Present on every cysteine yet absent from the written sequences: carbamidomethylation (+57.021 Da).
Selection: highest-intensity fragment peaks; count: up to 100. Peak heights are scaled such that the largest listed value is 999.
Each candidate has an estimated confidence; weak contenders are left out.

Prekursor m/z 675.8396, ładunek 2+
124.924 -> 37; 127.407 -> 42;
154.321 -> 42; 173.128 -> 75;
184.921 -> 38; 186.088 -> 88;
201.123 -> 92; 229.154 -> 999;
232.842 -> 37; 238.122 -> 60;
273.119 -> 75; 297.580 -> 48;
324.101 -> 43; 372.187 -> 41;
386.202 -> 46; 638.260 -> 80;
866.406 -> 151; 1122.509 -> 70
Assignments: y2 +PL 229.15, y7 866.41, b2 +IS 201.12, b4 +GQ 386.20, a2 173.13, GQ internal 186.09, SGQ internal 273.12, YC internal 324.10, SGQV internal 372.19
Proposed peptide: ISGQVYCKGEPL
Probability: 0.90
PTMs: only the fixed ones
Mass error: -0.2 ppm
Matched intensity: 78%
Backbone bonds with an ion: 4 of 11
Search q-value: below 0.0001
Protein: Uncharacterized protein (NVIE_003190, A0A060HGP6)
Position in protein: 93-104
Taxon: Nitrososphaera viennensis
Observed mass: 1349.665 Da

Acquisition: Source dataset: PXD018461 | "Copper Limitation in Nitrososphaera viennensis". Organism of origin: Nitrososphaera viennensis EN76. Recorded for this sample: strain: EN76; material: cells; treatment: copper limitation (TETA chelator); time: 13 days; extract: TRIzol protein extract. For digestion, trypsin was used. Data were collected on Q Exactive Plus. Where isotope peaks gave a fragment's charge, it was converted to its singly charged m/z.